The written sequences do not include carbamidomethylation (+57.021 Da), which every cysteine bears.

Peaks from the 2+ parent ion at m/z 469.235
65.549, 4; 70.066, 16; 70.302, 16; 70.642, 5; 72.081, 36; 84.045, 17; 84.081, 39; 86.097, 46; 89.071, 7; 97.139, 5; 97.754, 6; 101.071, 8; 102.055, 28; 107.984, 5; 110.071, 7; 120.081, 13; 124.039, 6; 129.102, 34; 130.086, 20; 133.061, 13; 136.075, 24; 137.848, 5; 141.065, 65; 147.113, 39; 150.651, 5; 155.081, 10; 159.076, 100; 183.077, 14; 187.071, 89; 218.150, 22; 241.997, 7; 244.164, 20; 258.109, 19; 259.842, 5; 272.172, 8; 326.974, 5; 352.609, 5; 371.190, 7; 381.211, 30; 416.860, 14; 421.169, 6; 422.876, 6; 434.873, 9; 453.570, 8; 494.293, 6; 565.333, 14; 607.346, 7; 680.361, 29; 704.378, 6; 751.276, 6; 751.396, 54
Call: GEADAIYAK, almost certain
Modifications: none
Share of listed intensity explained: 63%
Bonds covered: 7 of 8
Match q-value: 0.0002
Source protein: Flotillin (SAMN05444388_10855, A0A1M5R9L7)
Taxon: Flavobacterium johnsoniae
Order not shown by the fragments: G1-E2
Identified fragments:
* 84.045 = Imm-E-H2O
* 84.081 = Imm-K-NH3
* 86.097 = Imm-L/I
* 102.055 = Imm-E
* 129.102 = y1-H2O
* 130.086 = y1-NH3
* 136.075 = Imm-Y
* 147.113 = y1
* 159.076 = a2
* 187.071 = b2
* 218.150 = y2
* 258.109 = b3
* 371.190 = int(ADAI)
* 381.211 = y3
* 494.293 = y4
* 565.333 = y5
* 680.361 = y6
* 751.396 = y7

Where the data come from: The sample is from Flavobacterium johnsoniae. The sample: strain: CJ1827 (streptomycin-resistant derivative of ATCC 17061); material: cell lysate; medium: Casitone Yeast Extract (CYE); extract: anti-GFP co-immunoprecipitation after DSSO cross-linking. Cleaved with trypsin. Spectra were acquired on Q Exactive Plus. Charge deconvolution was applied to those fragments whose charge was readable.